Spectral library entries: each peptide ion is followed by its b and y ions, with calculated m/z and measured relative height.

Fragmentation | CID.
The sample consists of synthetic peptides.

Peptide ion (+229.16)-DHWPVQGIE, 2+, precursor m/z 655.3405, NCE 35
#1 261.145;10 = y2
#2 345.197;40 = b1
#3 383.198;70 = b4²⁺
#4 432.732;110 = b5²⁺
#5 446.225;60 = y4
#6 482.256;200 = b2
#7 483.246;40 = y8²⁺
#8 496.761;200 = b6²⁺
#9 525.272;999 = b7²⁺
#10 581.814;569 = b8²⁺
#11 642.346;140 = y6
#12 668.335;410 = b3
#13 765.388;20 = b4
#14 828.425;70 = y7
#15 864.457;240 = b5
#16 965.484;20 = y8
#17 992.515;40 = b6
#18 1049.537;20 = b7

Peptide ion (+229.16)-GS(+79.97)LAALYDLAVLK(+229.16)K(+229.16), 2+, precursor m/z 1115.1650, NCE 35
#1 376.276;110 = y1
#2 454.190;30 = b2
#3 567.274;10 = b3
#4 638.311;140 = b4
#5 704.452;10 = y8²⁺
#6 709.348;200 = b5
#7 733.534;310 = y2
#8 760.994;20 = y9²⁺
#9 796.513;40 = y10²⁺
#10 822.432;200 = b6
#11 832.032;40 = y11²⁺
#12 846.618;420 = y3
#13 888.574;180 = y12²⁺
#14 927.531;250 = b13²⁺
#15 945.686;310 = y4
#16 972.073;40 = y13²⁺
#17 985.496;130 = b7
#18 1016.723;300 = y5
#19 1100.523;210 = b8
#20 1129.807;999 = y6
#21 1213.607;90 = b9
#22 1244.834;300 = y7
#23 1284.644;120 = b10
#24 1383.712;110 = b11
#25 1407.898;420 = y8
#26 1496.796;70 = b12
#27 1520.982;290 = y9
#28 1592.019;230 = y10
#29 1663.056;140 = y11
#30 1776.140;130 = y12
#31 1854.054;70 = b13
#32 1943.138;10 = y13

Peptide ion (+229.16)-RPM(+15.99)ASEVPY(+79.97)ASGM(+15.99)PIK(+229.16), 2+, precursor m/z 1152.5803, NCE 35
#1 376.276;200 = y1
#2 386.271;190 = b1
#3 489.360;20 = y2
#4 586.413;460 = y3
#5 630.359;20 = b3
#6 701.397;40 = b4
#7 733.448;30 = y4
#8 758.870;20 = y11²⁺
#9 786.360;10 = b12²⁺
#10 788.429;60 = b5
#11 790.469;80 = y5
#12 859.878;50 = b13²⁺
#13 877.501;100 = y6
#14 917.471;420 = b6
#15 948.539;90 = y7
#16 959.948;10 = y15²⁺
#17 964.946;40 = b15²⁺
#18 1016.540;999 = b7
#19 1191.568;70 = y8
#20 1288.621;719 = y9
#21 1356.622;60 = b9
#22 1387.689;220 = y10
#23 1427.659;90 = b10
#24 1514.691;20 = b11
#25 1516.732;20 = y11
#26 1571.713;30 = b12
#27 1603.764;40 = y12
#28 1674.801;20 = y13
#29 1718.748;180 = b13
#30 1821.837;30 = y14
#31 1918.889;180 = y15
#32 1928.885;140 = b15

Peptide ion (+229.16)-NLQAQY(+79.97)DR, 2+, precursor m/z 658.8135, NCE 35
#1 290.146;30 = y2
#2 344.213;500 = b1
#3 430.669;40 = y6²⁺
#4 457.297;470 = b2
#5 487.211;30 = y7²⁺
#6 533.176;160 = y3
#7 585.356;999 = b3
#8 732.271;599 = y5
#9 784.451;440 = b5
#10 860.330;20 = y6
#11 973.414;370 = y7
#12 1027.481;130 = b6
#13 1142.508;879 = b7

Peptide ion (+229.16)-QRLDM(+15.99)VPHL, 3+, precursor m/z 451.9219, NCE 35
#1 257.669;38 = b2²⁺
#2 269.161;77 = y2
#3 358.229;77 = b1
#4 366.214;115 = y3
#5 371.724;653 = b4²⁺
#6 445.242;115 = b5²⁺
#7 494.776;922 = b6²⁺
#8 543.302;269 = b7²⁺
#9 612.317;999 = y5

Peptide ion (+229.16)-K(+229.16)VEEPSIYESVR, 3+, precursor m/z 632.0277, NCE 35
#1 274.187;20 = y2
#2 294.218;110 = b1²⁺
#3 343.752;170 = b2²⁺
#4 361.219;260 = y3
#5 408.273;579 = b3²⁺
#6 472.794;999 = b4²⁺
#7 475.751;60 = y8²⁺
#8 490.262;50 = y4
#9 521.321;100 = b5²⁺
#10 564.837;290 = b6²⁺
#11 587.428;50 = b1
#12 604.793;10 = y10²⁺
#13 621.379;230 = b7²⁺
#14 653.325;180 = y5
#15 654.328;40 = y11²⁺
#16 686.497;30 = b2
#17 702.911;210 = b8²⁺
#18 766.409;100 = y6
#19 767.432;769 = b9²⁺
#20 810.948;330 = b10²⁺
#21 815.539;50 = b3
#22 853.441;80 = y7
#23 860.482;110 = b11²⁺
#24 944.582;100 = b4
#25 950.494;639 = y8
#26 1079.537;130 = y9
#27 1208.579;60 = y10
#28 1241.751;20 = b7
#29 1307.648;30 = y11

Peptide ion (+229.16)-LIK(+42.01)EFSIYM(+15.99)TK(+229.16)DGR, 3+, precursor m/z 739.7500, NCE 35
#1 232.140;230 = y2
#2 313.726;10 = b3²⁺
#3 343.254;80 = b1
#4 347.167;20 = y3
#5 352.716;10 = y4²⁺
#6 378.247;20 = b4²⁺
#7 403.240;20 = y5²⁺
#8 451.781;10 = b5²⁺
#9 456.338;70 = b2
#10 495.297;20 = b6²⁺
#11 558.289;30 = y7²⁺
#12 626.444;100 = b3
#13 658.348;20 = y9²⁺
#14 704.425;60 = y4
#15 706.888;20 = b9²⁺
#16 731.882;30 = y10²⁺
#17 755.486;170 = b4
#18 757.412;30 = b10²⁺
#19 796.403;20 = y11²⁺
#20 805.473;30 = y5
#21 881.456;50 = y12²⁺
#22 902.555;50 = b5
#23 936.041;90 = b11²⁺
#24 937.998;100 = y13²⁺
#25 952.508;30 = y6
#26 989.587;130 = b6
#27 993.555;999 = b12²⁺
#28 1022.065;120 = b13²⁺
#29 1102.671;50 = b7
#30 1115.572;20 = y7
#31 1265.734;20 = b8

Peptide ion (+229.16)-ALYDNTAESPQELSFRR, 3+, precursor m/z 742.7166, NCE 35
#1 283.164;10 = y4²⁺
#2 301.207;70 = b1
#3 331.220;10 = y2
#4 339.706;130 = y5²⁺
#5 414.291;110 = b2
#6 468.257;20 = y7²⁺
#7 478.288;10 = y3
#8 516.783;140 = y8²⁺
#9 560.299;709 = y9²⁺
#10 565.320;30 = y4
#11 577.355;100 = b3
#12 624.820;40 = y10²⁺
#13 660.339;60 = y11²⁺
#14 678.405;50 = y5
#15 692.382;609 = b4
#16 710.863;80 = y12²⁺
#17 767.884;999 = y13²⁺
#18 806.425;90 = b5
#19 807.447;70 = y6
#20 825.398;50 = y14²⁺
#21 907.472;190 = b6
#22 935.506;10 = y7
#23 963.471;190 = y16²⁺
#24 978.509;100 = b7
#25 1026.515;370 = b16²⁺
#26 1032.558;40 = y8
#27 1107.552;330 = b8
#28 1119.591;30 = y9
#29 1194.584;110 = b9
#30 1548.738;30 = b12

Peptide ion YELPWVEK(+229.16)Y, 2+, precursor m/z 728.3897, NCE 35
#1 293.113;180 = b2
#2 384.229;10 = y4²⁺
#3 406.197;120 = b3
#4 477.268;20 = y5²⁺
#5 503.250;30 = b4
#6 525.795;999 = y6²⁺
#7 539.339;180 = y2
#8 582.337;330 = y7²⁺
#9 637.853;669 = b8²⁺
#10 646.858;140 = y8²⁺
#11 668.382;370 = y3
#12 689.329;80 = b5
#13 767.450;130 = y4
#14 788.398;190 = b6
#15 917.440;80 = b7
#16 953.529;60 = y5
#17 1050.582;529 = y6
#18 1163.666;40 = y7

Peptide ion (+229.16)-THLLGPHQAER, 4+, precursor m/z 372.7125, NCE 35
#1 175.119;261 = y1
#2 214.110;11 = y5³⁺
#3 234.642;307 = b2²⁺
#4 246.461;11 = y6³⁺
#5 252.132;79 = y4²⁺
#6 265.468;11 = y7³⁺
#7 291.184;386 = b3²⁺
#8 303.163;79 = y8³⁺
#9 304.162;91 = y2
#10 320.662;318 = y5²⁺
#11 329.198;443 = b7³⁺
#12 331.218;125 = b1
#13 340.858;488 = y9³⁺
#14 347.726;102 = b4²⁺
#15 375.199;23 = y3
#16 376.237;159 = b5²⁺
#17 386.544;45 = y10³⁺
#18 395.563;79 = b9³⁺
#19 397.699;874 = y7²⁺
#20 424.763;238 = b6²⁺
#21 438.577;102 = b10³⁺
#22 454.241;942 = y8²⁺
#23 468.277;999 = b2
#24 493.293;613 = b7²⁺
#25 503.257;386 = y4
#26 510.783;375 = y9²⁺
#27 581.361;102 = b3
#28 640.316;34 = y5
#29 694.445;23 = b4
#30 751.466;45 = b5
#31 794.390;23 = y7

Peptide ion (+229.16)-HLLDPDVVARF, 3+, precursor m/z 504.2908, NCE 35
#1 166.086;10 = y1
#2 240.660;30 = b2²⁺
#3 296.184;10 = y5²⁺
#4 297.202;50 = b3²⁺
#5 322.187;10 = y2
#6 354.716;769 = b4²⁺
#7 367.229;70 = b1
#8 393.224;150 = y3
#9 402.224;999 = y7²⁺
#10 459.738;180 = y8²⁺
#11 460.756;450 = b6²⁺
#12 480.313;120 = b2
#13 492.293;270 = y4
#14 510.290;40 = b7²⁺
#15 559.824;60 = b8²⁺
#16 572.822;10 = y10²⁺
#17 591.361;150 = y5
#18 593.397;160 = b3
#19 595.343;30 = b9²⁺
#20 673.393;50 = b10²⁺
#21 706.388;70 = y6
#22 708.424;490 = b4
#23 803.441;260 = y7
#24 805.477;10 = b5
#25 918.468;70 = y8
#26 920.504;20 = b6

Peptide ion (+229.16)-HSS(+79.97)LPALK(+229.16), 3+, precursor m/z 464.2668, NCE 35
#1 245.184;10 = y2²⁺
#2 329.228;999 = y4²⁺
#3 367.229;80 = b1
#4 376.276;340 = y1
#5 385.771;20 = y5²⁺
#6 416.202;90 = b5²⁺
#7 451.720;400 = b6²⁺
#8 454.261;10 = b2
#9 489.360;300 = y2
#10 508.262;120 = b7²⁺
#11 512.786;10 = y7²⁺
#12 560.397;110 = y3
#13 657.450;120 = y4
#14 734.344;90 = b4
#15 902.433;10 = b6

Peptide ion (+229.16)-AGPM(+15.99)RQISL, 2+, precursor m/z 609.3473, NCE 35
#1 219.134;111 = y2
#2 301.207;400 = b1
#3 332.218;22 = y3
#4 358.229;244 = b2
#5 379.713;377 = b5²⁺
#6 382.210;22 = y6²⁺
#7 430.737;44 = y7²⁺
#8 443.742;355 = b6²⁺
#9 455.282;89 = b3
#10 459.247;44 = y8²⁺
#11 460.277;89 = y4
#12 500.284;999 = b7²⁺
#13 543.800;932 = b8²⁺
#14 602.317;244 = b4
#15 616.378;89 = y5
#16 758.418;111 = b5
#17 860.466;111 = y7
#18 886.477;22 = b6
#19 917.487;377 = y8
#20 999.561;200 = b7